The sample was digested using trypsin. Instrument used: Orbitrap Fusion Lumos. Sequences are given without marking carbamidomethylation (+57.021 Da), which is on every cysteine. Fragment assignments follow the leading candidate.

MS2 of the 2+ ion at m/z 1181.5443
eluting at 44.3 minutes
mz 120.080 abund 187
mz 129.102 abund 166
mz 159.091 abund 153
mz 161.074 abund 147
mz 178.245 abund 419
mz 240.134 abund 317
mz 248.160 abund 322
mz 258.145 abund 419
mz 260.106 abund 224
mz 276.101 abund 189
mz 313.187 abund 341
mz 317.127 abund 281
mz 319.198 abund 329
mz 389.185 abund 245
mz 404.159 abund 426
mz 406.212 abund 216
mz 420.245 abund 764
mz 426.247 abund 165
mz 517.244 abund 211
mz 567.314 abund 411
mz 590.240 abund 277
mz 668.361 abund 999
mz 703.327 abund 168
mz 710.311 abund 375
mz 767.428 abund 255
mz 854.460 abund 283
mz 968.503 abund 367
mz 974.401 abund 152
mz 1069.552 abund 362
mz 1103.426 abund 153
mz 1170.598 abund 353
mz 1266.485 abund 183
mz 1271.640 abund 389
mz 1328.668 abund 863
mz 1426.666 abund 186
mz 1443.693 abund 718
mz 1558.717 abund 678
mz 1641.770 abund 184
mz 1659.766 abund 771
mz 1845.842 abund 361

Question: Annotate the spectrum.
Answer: [(248.160, "y2"), (319.198, "y3"), (420.245, "y4"), (567.314, "y5"), (668.361, "y6"), (767.428, "y7"), (854.460, "y8"), (968.503, "y9"), (1069.552, "y10"), (1170.598, "y11"), (1271.640, "y12"), (1328.668, "y13"), (1443.693, "y14"), (1558.717, "y15"), (1659.766, "y16"), (1845.842, "y17"), (258.145, "b3"), (389.185, "b4"), (517.244, "b5"), (703.327, "b6"), (129.102, "y1-H2O"), (1426.666, "y14-NH3"), (1641.770, "y16-H2O"), (240.134, "b3-H2O"), (260.106, "MQ internal"), (276.101, "SGM internal"), (317.127, "GMQ internal"), (404.159, "SGMQ internal"), (120.080, "F immonium"), (159.091, "W immonium")]

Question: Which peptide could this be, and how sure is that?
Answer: LSGMQWTDN(+0.98)GTTTNSVTFTATK (99%)

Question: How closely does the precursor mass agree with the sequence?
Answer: Theoretical m/z = 1181.5470, thus error = -2.3 ppm.

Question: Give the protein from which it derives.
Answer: Uncharacterized protein (CTM58_12535, A0A2M8TRF0), residues 120 to 141.

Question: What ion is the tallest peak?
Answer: m/z 668.361 is labelled y6, which refers to the last 6 residues (TFTATK), charge 1+.